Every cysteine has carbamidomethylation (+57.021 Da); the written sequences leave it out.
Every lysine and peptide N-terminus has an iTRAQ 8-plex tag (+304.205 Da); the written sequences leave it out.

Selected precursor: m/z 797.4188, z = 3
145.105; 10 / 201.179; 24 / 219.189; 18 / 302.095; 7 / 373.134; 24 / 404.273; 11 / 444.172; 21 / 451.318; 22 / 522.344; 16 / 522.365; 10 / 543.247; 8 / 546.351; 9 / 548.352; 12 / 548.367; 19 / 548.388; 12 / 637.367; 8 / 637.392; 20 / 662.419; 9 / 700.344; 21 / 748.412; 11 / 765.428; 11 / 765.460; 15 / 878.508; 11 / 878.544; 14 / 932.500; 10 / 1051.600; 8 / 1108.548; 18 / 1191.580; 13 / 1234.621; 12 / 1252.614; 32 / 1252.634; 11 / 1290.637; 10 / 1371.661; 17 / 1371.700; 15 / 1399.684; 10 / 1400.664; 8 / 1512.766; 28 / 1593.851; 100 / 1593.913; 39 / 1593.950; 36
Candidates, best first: {"RPSSSSSDSGFLLQDAK": "99%"}
Mods: only the fixed ones
Theoretical neutral mass: 2389.2699 Da
Error: -14.8 ppm
Share of listed intensity explained: 29%
Bond coverage: 8 of 16
Precursor neutral mass: 2389.235 Da
Annotated peaks:
  451.318 y1
  522.365 y2
  637.392 y3
  700.344 b11++
  748.412 y4-NH3
  765.428 y4
  878.508 y5
  1108.548 b8
  1234.621 b10-H2O
  1252.614 b10
  1399.684 b11
  1512.766 b12

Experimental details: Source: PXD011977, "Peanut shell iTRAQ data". Origin (species): Arachis hypogaea. Proteolysis: trypsin. Instrument: TripleTOF 5600.